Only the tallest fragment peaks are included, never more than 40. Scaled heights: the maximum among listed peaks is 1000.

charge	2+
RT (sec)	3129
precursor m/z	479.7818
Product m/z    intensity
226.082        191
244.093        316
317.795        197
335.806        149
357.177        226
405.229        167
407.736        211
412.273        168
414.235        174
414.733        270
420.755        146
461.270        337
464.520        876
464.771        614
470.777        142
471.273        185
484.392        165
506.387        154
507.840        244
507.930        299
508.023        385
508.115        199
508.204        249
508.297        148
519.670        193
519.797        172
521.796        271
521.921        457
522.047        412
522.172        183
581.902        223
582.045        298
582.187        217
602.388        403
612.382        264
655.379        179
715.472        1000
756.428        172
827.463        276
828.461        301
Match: NELKVATAL (confident)
Elemental formula: C42H75N11O14
Calculated mass: 957.5495 Da
Cleavages seen: 5 of 8
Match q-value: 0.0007
Species: Homo sapiens
Order not fixed by the main ion series: N1-E2, K4-A6
Marked peaks: 226.082: b2-H2O | 244.093: b2 | 357.177: b3 | 405.229: b8-H2O^2 | 414.235: b8^2 | 470.777: p-H2O^2 | 471.273: p-NH3^2 | 602.388: y6 | 655.379: b6 | 715.472: y7 | 756.428: b7 | 827.463: b8

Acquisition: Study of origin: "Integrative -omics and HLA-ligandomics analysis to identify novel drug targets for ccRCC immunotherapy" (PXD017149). The sample is from Homo sapiens. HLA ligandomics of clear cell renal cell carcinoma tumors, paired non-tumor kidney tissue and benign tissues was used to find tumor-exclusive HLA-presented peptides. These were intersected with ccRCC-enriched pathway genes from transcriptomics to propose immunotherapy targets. Conditions of this sample: material: non-tumor kidney tissue; clinical group: non-tumor tissue of ccRCC patient. Enzyme: none (no digestion step). Fragmentation by CID; spectra measured on LTQ Orbitrap.